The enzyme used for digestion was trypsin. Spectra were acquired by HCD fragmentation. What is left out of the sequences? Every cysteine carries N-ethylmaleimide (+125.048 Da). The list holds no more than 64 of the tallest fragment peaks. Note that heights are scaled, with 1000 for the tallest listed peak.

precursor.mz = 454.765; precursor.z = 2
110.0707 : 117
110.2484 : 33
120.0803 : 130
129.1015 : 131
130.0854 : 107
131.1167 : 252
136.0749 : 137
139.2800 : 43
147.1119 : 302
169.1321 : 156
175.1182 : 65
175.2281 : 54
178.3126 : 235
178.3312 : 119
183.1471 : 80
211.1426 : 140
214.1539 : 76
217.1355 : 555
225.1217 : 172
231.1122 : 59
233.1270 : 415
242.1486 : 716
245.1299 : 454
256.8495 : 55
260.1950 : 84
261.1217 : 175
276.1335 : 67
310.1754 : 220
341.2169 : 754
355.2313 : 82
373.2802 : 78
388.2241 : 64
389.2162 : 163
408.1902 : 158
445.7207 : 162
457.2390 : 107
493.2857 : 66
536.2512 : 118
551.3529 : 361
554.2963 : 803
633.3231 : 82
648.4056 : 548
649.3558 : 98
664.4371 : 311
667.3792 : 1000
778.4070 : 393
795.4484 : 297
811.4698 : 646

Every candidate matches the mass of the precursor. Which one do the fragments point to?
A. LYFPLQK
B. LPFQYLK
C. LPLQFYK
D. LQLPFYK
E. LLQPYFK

(D)

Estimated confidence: firm
Explained peaks: 667.3792: y5, 554.2963: y4, 242.1486: b2, 778.4070: y6-NH3, 147.1119: y1, 310.1754: y2, 225.1217: b2-NH3, 408.1902: internal PFY, 136.0749: immonium Y, 129.1015: y1-H2O, 120.0803: immonium F, 457.2390: y3, 130.0854: y1-NH3, 355.2313: b3, 214.1539: a2